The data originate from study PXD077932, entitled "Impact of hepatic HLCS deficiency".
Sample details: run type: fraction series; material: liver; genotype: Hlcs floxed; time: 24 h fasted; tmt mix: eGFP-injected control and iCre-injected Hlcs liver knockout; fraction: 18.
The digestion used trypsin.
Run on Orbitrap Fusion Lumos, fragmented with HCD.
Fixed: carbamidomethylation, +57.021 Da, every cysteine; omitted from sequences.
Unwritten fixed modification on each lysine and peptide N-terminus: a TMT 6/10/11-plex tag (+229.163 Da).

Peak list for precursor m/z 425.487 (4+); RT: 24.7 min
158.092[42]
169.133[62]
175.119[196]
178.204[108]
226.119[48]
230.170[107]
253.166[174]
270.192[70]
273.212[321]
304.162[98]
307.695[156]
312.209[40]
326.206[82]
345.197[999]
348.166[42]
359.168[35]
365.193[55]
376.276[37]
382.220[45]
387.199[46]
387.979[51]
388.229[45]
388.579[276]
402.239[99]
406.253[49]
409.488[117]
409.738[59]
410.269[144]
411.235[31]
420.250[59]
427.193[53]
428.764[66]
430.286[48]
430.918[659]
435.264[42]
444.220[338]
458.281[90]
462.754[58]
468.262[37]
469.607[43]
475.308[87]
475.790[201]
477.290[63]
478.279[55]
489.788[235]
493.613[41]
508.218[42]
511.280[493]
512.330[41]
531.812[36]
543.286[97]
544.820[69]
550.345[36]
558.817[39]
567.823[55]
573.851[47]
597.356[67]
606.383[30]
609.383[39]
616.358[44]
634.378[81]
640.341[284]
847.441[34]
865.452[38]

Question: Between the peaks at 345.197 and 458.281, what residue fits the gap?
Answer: Gap: 113.084 | Match: leucine or isoleucine (L/I) | Residue mass: 113.084

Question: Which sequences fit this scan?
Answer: DLRPQRPVGM[Oxidation]ER [0.99]

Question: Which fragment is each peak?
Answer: 345.197 b_1, 444.220 y_4-CH4SO, 640.341 y_6-CH4SO, 489.788 b_6-NH3^2, 175.119 y_1, 307.695 b_3^2, 409.488 precursor-CH4SO^4, 230.170 tag ion, 304.162 y_2, 543.286 y_5-CH4SO, 458.281 b_2, 597.356 b_3-NH3, 420.250 b_5^2, 409.738 precursor-CH4SO^4+i, 430.286 a_2, 387.199 y_3-CH4SO, 382.220 int. RPQ, 616.358 b_9-NH3^2, 158.092 y_1-NH3, 508.218 y_4

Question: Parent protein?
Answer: Cation-independent mannose-6-phosphate receptor (Igf2r, Q07113), residues 992 to 1003.